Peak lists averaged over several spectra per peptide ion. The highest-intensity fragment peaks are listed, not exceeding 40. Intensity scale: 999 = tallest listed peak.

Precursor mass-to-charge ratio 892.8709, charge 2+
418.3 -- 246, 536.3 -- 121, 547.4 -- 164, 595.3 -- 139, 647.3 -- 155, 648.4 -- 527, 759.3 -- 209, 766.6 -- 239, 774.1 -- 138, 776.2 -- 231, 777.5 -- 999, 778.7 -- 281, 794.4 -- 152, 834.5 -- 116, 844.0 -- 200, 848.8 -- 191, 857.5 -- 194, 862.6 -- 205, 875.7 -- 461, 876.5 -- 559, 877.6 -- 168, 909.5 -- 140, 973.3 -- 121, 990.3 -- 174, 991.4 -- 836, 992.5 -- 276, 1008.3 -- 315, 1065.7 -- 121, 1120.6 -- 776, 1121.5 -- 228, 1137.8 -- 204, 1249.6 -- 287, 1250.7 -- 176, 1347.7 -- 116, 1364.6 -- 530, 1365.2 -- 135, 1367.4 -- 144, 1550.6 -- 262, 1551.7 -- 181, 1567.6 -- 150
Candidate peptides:
1. AYGEDEEDVETEAEAK (0.99)
PTMs: none
Cleavages seen: 12 of 15
Taxon: Schizosaccharomyces pombe
Identified fragments: 418.3 (y4), 547.4 (y5), 648.4 (y6), 777.5 (y7), 876.5 (y8), 991.4 (y9), 1120.6 (y10), 1249.6 (y11), 1364.6 (y12), 1550.6 (y14), 857.5 (y15++), 536.3 (b5), 794.4 (b7), 909.5 (b8), 1008.3 (b9), 1567.6 (b14), 1347.7 (y12-NH3), 647.3 (b6-H2O), 776.2 (y14++ or b7-H2O), 877.6 (y8 13C), 992.5 (y9 13C), 1121.5 (y10 13C), 1250.7 (y11 13C), 1551.7 (y14 13C)

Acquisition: The sample was obtained from Schizosaccharomyces pombe. Acquired with CID fragmentation. The fragment scans are low resolution (about ±0.5 m/z).